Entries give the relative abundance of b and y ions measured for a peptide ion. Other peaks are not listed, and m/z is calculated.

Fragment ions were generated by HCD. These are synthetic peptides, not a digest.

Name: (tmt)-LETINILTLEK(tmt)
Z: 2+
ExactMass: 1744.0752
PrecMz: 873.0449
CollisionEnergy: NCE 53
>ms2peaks
343.254(78.0) b1
376.276(25.0) y1
472.297(100.0) b2
505.318(8.0) y2
573.345(56.0) b3
618.402(4.0) y3
686.429(17.0) b4
719.450(2.0) y4
800.472(27.0) b5
832.534(1.0) y5
913.556(3.0) b6
//

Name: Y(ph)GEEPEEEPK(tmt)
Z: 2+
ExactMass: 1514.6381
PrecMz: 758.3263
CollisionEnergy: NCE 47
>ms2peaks
301.058(24.0) b2
376.276(29.0) y1
430.101(7.0) b3
473.328(100.0) y2
602.371(7.0) y3
731.414(8.0) y4
860.456(5.0) y5
957.509(5.0) y6
//

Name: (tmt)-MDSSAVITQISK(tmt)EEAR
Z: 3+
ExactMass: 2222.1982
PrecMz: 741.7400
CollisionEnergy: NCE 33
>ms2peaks
175.119(18.0) y1
246.156(49.0) y2
361.211(9.0) b1
375.199(10.0) y3
474.769(3.0) y6^2
476.238(31.0) b2
504.241(2.0) y4
531.311(6.0) y7^2
563.270(7.0) b3
595.341(7.0) y8^2
645.864(12.0) y9^2
650.302(8.0) b4
702.406(12.0) y10^2
721.339(42.0) b5
751.941(2.0) y11^2
787.459(3.0) y12^2
820.407(54.0) b6
830.975(6.0) y13^2
860.489(6.0) b12^2
861.499(3.0) y5
874.491(24.0) y14^2
925.011(13.0) b13^2
932.005(18.0) y15^2
933.491(19.0) b7
948.531(21.0) y6
989.532(38.0) b14^2
1025.051(22.0) b15^2
1034.539(100.0) b8
1061.615(12.0) y7
1162.598(5.0) b9
1189.674(10.0) y8
1275.682(2.0) b10
1290.721(16.0) y9
1403.806(10.0) y10
1502.874(3.0) y11
//